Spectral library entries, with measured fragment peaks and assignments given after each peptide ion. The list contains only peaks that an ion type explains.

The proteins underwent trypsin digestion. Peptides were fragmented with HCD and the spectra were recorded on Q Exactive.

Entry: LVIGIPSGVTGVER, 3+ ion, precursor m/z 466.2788
102.055 121 = immonium E
175.119 493 = y1
185.165 790 = a2
213.160 429 = b2
242.114 88 = internal PSG
270.181 97 = internal VIG
281.154 146 = y5^2
284.197 160 = internal IGI
304.161 119 = y2
341.181 100 = internal PSGV
355.268 87 = a4
383.267 354 = b4
403.231 161 = y3
451.241 294 = y9^2
460.252 697 = y4
468.355 97 = a5
496.351 156 = b5
561.299 1000 = y5
717.385 246 = y7
804.421 245 = y8
883.465 144 = y9-18
901.475 237 = y9
Match confidence: firm, 99%

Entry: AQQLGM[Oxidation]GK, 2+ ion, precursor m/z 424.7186
84.045 382 = immonium Q-17
84.081 280 = immonium K-17
86.097 652 = immonium L/I
101.071 575 = immonium Q
129.102 562 = y1-18
130.086 76 = y1-17
147.113 226 = y1
172.108 87 = a2
183.076 941 = b2-17
200.103 1000 = b2
204.134 251 = y2
328.161 251 = b3
344.192 241 = y4-64
351.166 72 = y3
380.689 131 = y7-17^2
408.191 614 = y4
457.277 254 = y5-64
521.275 416 = y5
585.337 380 = y6-64
632.308 557 = y6-17
649.335 443 = y6
760.359 84 = y7-17
Match confidence: firm, 99%

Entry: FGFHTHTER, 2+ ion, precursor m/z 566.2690
110.072 899 = immonium H
112.087 105 = immonium R-17
120.081 839 = immonium F
158.092 141 = y1-17
175.119 1000 = y1
177.102 80 = a2
205.097 119 = b2
239.114 129 = internal HT
285.135 116 = internal FH
304.160 84 = y2
381.686 579 = y6-18^2
390.691 640 = y6^2
405.211 192 = y3
455.218 139 = y7-18^2
461.229 234 = a4
464.225 298 = y7^2
483.730 167 = y8-18^2
489.226 130 = b4
492.735 324 = y8^2
542.268 521 = y4
557.265 648 = p-18^2
590.269 78 = b5
643.315 952 = y5
762.361 87 = y6-18
780.373 376 = y6
984.467 92 = y8
Match confidence: firm, 99%

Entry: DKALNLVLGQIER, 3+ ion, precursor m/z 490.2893
102.055 35 = immonium E
143.118 85 = internal LG-28
158.092 38 = y1-17
171.113 73 = internal LG
175.119 275 = y1
185.128 30 = internal AL
185.165 72 = internal LV-28
186.087 59 = internal GQ
213.159 32 = internal LV
215.139 54 = internal IE-28
226.118 39 = b2-18
228.134 40 = internal LN
242.150 43 = internal QI
243.134 32 = internal IE
244.129 33 = b2
264.150 37 = y4-18^2
287.136 38 = y2-17
299.172 97 = internal ALN
304.162 73 = y2
328.192 54 = b6^2
400.217 31 = y3-17
412.254 48 = internal ALNL
417.246 119 = y3
428.252 36 = b4
525.268 198 = b5-17
528.277 41 = y4-17
542.294 203 = b5
545.304 101 = y4
585.303 38 = y5-17
602.325 753 = y5
627.383 39 = a6
638.352 190 = b6-17
655.378 386 = b6
698.378 44 = y6-17
715.409 1000 = y6
737.422 71 = b7-17
754.446 133 = b7
814.479 68 = y7
Match confidence: firm, 98%